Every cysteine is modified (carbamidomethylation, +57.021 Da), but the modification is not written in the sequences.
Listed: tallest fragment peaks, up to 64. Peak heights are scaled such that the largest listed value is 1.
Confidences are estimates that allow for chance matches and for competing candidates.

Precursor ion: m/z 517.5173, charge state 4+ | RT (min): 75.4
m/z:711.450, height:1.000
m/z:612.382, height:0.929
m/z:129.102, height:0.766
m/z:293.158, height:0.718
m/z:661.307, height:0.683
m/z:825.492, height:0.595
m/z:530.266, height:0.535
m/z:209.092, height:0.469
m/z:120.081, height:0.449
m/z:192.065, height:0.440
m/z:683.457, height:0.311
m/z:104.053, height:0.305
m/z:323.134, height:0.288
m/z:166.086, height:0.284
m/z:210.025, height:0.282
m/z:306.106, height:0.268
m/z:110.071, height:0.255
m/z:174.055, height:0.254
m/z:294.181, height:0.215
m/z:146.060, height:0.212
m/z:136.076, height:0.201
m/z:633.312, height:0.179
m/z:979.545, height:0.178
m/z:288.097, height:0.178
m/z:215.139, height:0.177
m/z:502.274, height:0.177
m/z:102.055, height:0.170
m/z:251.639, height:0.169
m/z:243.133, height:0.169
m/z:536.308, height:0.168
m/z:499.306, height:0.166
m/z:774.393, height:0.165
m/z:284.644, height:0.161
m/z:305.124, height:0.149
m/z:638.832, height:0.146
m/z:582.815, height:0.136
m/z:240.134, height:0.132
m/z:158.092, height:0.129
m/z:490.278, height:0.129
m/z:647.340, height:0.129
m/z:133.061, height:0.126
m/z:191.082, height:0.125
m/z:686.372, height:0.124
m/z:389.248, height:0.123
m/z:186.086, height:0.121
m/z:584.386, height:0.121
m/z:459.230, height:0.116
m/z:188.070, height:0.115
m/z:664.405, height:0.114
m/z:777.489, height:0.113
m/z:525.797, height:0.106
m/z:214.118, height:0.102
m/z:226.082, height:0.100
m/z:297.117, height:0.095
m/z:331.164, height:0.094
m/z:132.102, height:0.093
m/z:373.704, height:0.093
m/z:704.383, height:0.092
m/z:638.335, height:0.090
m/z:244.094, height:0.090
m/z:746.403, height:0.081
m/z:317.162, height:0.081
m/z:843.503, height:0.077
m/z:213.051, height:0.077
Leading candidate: SSRQAMLENASDIKLEKF (confidence 99%)
PTMs: none
Elemental formula: C88H147N25O30S
Calculated monoisotopic mass: 2066.0466 Da
Precursor mass error: -3.2 ppm
Backbone bonds with an ion: 12 of 17
Taxon: Homo sapiens
Measured neutral mass: 2066.040 Da
Peptide ends: one end was not made by the enzyme
Stretches of unproven order: S1-Q4, S11-D12, L15-E16
Identified fragments: 102.055 [immonium E] | 104.053 [immonium M] | 120.081 [immonium F] | 166.086 [y1] | 294.181 [y2] | 331.164 [b6++] | 389.248 [y6++] | 459.230 [b4] | 490.278 [y8++] | 502.274 [a5] | 525.797 [y9++] | 530.266 [b5] | 536.308 [y4] | 582.815 [y10++] | 633.312 [a6] | 638.335 [y11-H2O++] | 638.832 [y11-NH3++] | 647.340 [y11++] | 661.307 [b6] | 664.405 [y5] | 746.403 [a7] | 774.393 [b7] | 777.489 [y6] | 979.545 [y8]

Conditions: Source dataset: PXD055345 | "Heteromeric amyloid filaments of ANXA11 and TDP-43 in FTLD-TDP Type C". Organism: Homo sapiens. Sample conditions: material: prefrontal cortex, sarkosyl-insoluble filament extract; clinical group: FTLD-TDP type C; extract: sarkosyl-insoluble, chymotrypsin digest; fraction: 4. The proteins underwent chymotrypsin digestion. For these measurements the instrument was Q Exactive Plus and fragmentation was done by HCD.